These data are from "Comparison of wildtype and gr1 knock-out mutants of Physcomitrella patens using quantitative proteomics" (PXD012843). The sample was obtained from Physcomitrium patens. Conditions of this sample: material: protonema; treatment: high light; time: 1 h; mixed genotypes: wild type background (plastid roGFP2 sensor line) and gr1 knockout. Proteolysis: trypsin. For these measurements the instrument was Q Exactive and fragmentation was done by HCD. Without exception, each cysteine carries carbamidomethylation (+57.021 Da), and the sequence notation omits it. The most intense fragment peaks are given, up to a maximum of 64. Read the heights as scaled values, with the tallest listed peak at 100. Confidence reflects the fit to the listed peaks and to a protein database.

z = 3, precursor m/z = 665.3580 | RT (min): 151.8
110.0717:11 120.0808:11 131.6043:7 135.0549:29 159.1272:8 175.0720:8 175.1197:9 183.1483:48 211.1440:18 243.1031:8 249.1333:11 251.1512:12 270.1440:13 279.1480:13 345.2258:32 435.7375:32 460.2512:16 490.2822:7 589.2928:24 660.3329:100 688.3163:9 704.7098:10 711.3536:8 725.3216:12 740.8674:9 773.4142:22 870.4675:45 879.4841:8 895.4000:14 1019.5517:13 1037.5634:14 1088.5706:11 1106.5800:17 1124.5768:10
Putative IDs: {"SSLLLHLDGTSPIAEDIGR": 0.99}
Theoretical neutral mass: 1993.0480 Da | Explained intensity: 74% | Bond coverage: 11 of 18 | Organism: Physcomitrium patens | Measured neutral mass: 1993.052 Da | Order not shown by the fragments: H6-D8, G9-T10, I17-G18
Annotated peaks: 175.12 [y(1)]; 345.23 [y(3)]; 460.25 [y(4)]; 589.29 [y(5)]; 660.33 [y(6)]; 773.41 [y(7)]; 870.47 [y(8)]; 435.74 [y(8)^2]; 740.87 [y(14)^2]; 175.07 [b(2)]; 879.48 [b(8)]; 1037.56 [b(10)]; 1124.58 [b(11)]; 270.14 [b(3)-18]; 1019.55 [b(10)-18]; 1106.58 [b(11)-18]; 183.15 [int PI-28]; 211.14 [int PI]; 251.15 [int LH]; 110.07 [H immonium]